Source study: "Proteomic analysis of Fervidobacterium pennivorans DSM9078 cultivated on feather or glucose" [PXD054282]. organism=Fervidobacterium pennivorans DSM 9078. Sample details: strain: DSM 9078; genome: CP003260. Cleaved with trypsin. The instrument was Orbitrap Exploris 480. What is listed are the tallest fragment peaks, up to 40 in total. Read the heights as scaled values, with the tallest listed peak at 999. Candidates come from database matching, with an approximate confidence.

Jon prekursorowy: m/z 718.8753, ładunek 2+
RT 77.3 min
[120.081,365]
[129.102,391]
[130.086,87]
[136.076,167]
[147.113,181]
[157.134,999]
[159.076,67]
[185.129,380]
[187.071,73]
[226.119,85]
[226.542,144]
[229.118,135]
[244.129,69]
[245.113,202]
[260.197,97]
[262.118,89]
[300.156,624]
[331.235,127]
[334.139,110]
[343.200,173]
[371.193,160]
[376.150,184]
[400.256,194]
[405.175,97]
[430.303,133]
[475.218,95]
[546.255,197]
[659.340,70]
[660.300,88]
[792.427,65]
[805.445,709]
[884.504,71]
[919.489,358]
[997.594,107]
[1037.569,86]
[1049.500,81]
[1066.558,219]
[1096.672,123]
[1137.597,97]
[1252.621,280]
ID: AIDAFNPYDVAIK (confident, 99%)
Modifications: none; Chemical formula: C67H101N15O20; Monoisotopic mass: 1435.7347 Da; Explained intensity: 82%; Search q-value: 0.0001; From protein: Amidohydrolase, imidazolonepropionase (Ferpe_0662, H9UB97); Location: 90-102; Residues the ladder does not order: A1-I2, P7-D9
Assignments:
120.081 imm. F
129.102 y1-18
130.086 y1-17
136.076 imm. Y
147.113 y1
157.134 a2
159.076 int(DA-28)
185.129 b2
187.071 int(DA)
229.118 int(ID)
260.197 y2
262.118 int(FN)
300.156 b3
331.235 y3
334.139 int(DAF)
343.200 a4
371.193 b4
376.150 int(PYD)
430.303 y4
475.218 int(PYDV)
546.255 int(PYDVA)
659.340 int(PYDVAI)
805.445 y7
919.489 y8
1066.558 y9
1137.597 y10
1252.621 y11